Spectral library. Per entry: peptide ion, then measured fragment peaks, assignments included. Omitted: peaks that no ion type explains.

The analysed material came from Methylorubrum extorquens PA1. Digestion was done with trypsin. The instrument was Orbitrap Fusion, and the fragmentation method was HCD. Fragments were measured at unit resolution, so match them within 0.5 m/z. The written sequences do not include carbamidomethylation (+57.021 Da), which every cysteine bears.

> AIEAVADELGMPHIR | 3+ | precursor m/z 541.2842
[
157.21 <100> a2 or y1-H2O
175.16 <8> y1
185.12 <31> b2
261.60 <8> y4++
286.16 <8> a3
288.10 <7> y2
314.07 <10> b3
355.65 <4> y6++
385.15 <9> b4
425.23 <8> y3
522.27 <65> y4
523.34 <17> y4 iso1
534.38 <12> y9++
569.82 <14> y10++
619.41 <6> y11++
653.32 <14> y5
654.66 <11> y12++
710.48 <63> y6
711.37 <15> y6 iso1
719.62 <6> y13++
823.52 <24> y7
824.49 <5> y7 iso1
952.58 <12> y8
953.65 <4> y8 iso1
1067.64 <16> y9
1138.58 <12> y10
1139.59 <6> y10 iso1
]
Probability correct: 0.99

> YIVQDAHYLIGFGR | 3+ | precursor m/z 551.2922
[
136.14 <64> imm Y
249.10 <88> a2
277.12 <29> b2
379.28 <10> y3
414.70 <12> b7++
436.12 <27> y4
437.26 <10> y4 iso1
481.82 <11> y8++
575.02 <14> y10++
629.97 <24> y11-H2O++
639.04 <10> y11++
688.34 <100> y12++
745.07 <20> y13++
825.39 <20> y7
826.51 <10> y7 iso1
962.56 <19> y8
1033.51 <15> y9
1034.61 <11> y9 iso1
1148.72 <18> y10
]
Probability correct: 0.99

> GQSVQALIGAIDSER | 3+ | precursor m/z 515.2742
[
157.14 <9> y1-H2O
169.09 <18> b2-NH3
175.17 <24> y1
342.95 <14> b7++
354.22 <10> b4-H2O
391.24 <25> y3
487.37 <26> y9++
506.25 <58> y4
509.53 <53> p-H2O+++
619.27 <33> y5
666.43 <14> b7-H2O
690.43 <23> y6
747.40 <100> y7
748.45 <22> y7 iso1
860.50 <23> y8
861.40 <9> y8 iso1
]
Probability correct: 0.99